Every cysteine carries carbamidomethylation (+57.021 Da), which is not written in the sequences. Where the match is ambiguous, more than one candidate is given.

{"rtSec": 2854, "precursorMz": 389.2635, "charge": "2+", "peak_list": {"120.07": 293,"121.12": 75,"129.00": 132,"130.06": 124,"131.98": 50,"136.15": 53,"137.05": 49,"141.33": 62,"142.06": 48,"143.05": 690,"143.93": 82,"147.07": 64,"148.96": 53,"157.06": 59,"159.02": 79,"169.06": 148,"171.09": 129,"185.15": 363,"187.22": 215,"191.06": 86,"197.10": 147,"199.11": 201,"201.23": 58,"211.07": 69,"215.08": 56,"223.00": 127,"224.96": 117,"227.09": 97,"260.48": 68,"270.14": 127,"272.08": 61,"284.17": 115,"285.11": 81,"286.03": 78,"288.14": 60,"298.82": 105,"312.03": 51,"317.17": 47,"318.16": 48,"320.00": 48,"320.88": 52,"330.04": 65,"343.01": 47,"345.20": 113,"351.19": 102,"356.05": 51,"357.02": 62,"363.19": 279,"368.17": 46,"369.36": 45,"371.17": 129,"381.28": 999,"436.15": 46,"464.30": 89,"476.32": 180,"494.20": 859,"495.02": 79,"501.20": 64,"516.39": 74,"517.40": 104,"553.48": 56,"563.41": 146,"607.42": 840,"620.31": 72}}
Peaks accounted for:
  381.28 y3
  494.20 y4
  607.42 y5
  143.05 a2
  185.15 y1
  363.19 y3-H2O
  476.32 b5-H2O
  171.09 b2
  284.17 y2 or b3
  495.02 y4 M+1
Best hit: GLILPVR[Label:13C(6)15N(4)]
Reliability: 98%
Could also be: -
Mods: a heavy SILAC label on R7
Precursor mass error: -3.0 ppm
Share of listed intensity explained: 49%
Source protein: Testis-expressed protein 10 (TEX10, Q9NXF1)
Position in protein: 514-520
Taxon: Homo sapiens
Precursor neutral mass: 776.512 Da

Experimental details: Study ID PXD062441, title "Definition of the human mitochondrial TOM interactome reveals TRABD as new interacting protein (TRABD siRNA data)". The sample under study is from Homo sapiens. Conditions of this sample: strain: HEK293 Flp-In T-REx; material: whole cell lysate; medium: SILAC DMEM high glucose with 10% dialyzed FBS; time: 72 h after siRNA transfection; silac mix: TRABD siRNA versus non-targeting siRNA. Proteins were digested with trypsin. The instrument in this experiment was Orbitrap Ascend; ions were fragmented by HCD. Fragment tolerance: 0.5 m/z.